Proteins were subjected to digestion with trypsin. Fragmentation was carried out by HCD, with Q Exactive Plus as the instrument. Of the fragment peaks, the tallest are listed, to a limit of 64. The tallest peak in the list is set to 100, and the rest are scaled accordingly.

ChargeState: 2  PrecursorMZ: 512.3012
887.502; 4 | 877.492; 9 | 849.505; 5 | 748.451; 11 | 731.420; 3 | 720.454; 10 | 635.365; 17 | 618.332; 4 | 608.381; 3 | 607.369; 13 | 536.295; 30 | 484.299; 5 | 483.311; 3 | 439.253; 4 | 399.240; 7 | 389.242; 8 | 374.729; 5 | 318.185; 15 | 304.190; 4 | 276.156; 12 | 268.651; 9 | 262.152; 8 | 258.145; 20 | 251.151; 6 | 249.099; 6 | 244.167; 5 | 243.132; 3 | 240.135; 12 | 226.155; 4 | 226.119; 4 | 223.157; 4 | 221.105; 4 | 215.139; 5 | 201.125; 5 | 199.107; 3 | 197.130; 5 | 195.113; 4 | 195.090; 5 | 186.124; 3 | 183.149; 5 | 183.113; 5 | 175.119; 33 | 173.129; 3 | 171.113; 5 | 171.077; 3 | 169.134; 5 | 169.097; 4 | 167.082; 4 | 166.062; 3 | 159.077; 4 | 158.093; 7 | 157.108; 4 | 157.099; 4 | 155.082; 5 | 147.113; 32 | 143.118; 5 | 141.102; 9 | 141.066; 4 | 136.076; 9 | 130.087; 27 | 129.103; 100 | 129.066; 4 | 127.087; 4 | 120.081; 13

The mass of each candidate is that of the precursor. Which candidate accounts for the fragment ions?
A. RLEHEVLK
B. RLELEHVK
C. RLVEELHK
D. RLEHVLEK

Option D. The b and y ions that match come to 6 for A, 4 for B, 3 for C and 12 for D.

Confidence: 0.98
Assignments: 129.103 y1-H2O+; 130.087 y1-NH3+; 147.113 y1+; 258.145 y2-H2O+; 268.651 b4++; 276.156 y2+; 318.185 b5++; 374.729 b6++; 389.242 y3+; 399.240 b3+; 439.253 b7++; 536.295 b4+; 607.369 a5+; 618.332 b5-NH3+; 635.365 b5+; 720.454 a6+; 731.420 b6-NH3+; 748.451 b6+; 877.492 b7+